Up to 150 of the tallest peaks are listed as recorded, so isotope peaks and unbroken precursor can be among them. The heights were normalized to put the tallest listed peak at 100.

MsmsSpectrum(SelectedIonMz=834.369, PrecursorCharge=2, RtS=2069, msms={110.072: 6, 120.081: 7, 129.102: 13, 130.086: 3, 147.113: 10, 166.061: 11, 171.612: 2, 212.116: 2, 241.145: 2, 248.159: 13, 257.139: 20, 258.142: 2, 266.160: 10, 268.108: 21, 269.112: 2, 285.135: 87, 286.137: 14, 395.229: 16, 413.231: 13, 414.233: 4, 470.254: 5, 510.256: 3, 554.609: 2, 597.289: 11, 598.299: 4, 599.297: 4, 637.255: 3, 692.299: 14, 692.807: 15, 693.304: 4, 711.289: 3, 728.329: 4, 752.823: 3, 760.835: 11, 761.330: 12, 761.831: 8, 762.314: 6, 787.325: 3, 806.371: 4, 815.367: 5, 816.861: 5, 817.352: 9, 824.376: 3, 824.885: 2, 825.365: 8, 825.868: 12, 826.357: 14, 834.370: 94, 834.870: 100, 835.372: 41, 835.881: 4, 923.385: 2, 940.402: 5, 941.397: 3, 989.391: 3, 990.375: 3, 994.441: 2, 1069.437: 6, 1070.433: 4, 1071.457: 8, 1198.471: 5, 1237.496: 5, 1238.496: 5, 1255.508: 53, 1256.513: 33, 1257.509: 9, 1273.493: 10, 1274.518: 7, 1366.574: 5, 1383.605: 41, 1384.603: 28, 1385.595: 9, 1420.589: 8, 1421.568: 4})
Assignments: 110.072 H immonium; 120.081 F immonium; 129.102 y1-H2O; 130.086 y1-NH3; 147.113 y1; 248.159 y2; 257.139 a2; 258.142 a2+i; 266.160 internal HK; 285.135 b2; 286.137 b2+i; 395.229 y3; 413.231 b3; 414.233 b3+i; 470.254 b4; 510.256 y4; 597.289 y5; 637.255 b11^2; 692.299 y12^2; 692.807 y12^2+i; 693.304 y12^2+2i; 728.329 b6; 760.835 y13^2; 761.330 b13^2; 761.831 b13^2+i; 824.376 b7-H2O; 825.365 precursor-H2O^2; 825.868 precursor-NH3^2; 826.357 y7; 834.370 precursor^2; 834.870 precursor^2+i; 835.372 precursor^2+2i; 835.881 precursor^2+3i; 923.385 y8-NH3; 940.402 y8; 1069.437 y9; 1070.433 y9+i; 1071.457 b9; 1198.471 y10; 1237.496 y11-H2O; 1238.496 y11-H2O+i; 1255.508 y11; 1256.513 y11+i; 1257.509 y11+2i; 1273.493 b11; 1366.574 y12-NH3; 1383.605 y12; 1384.603 y12+i; 1385.595 y12+2i; 1420.589 b12
Rank 1: FHKGEENNDSDFTK - 99%
Modifications: none | Matched intensity: 88% | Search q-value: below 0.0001 | Neutral mass: 1666.723 Da | Residues whose order the peaks leave open: N8-D9

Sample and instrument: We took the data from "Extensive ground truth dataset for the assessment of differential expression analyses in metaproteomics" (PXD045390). Enzymatic digestion was performed using trypsin. Precursors were fragmented using HCD; instrument: Orbitrap Exploris 480.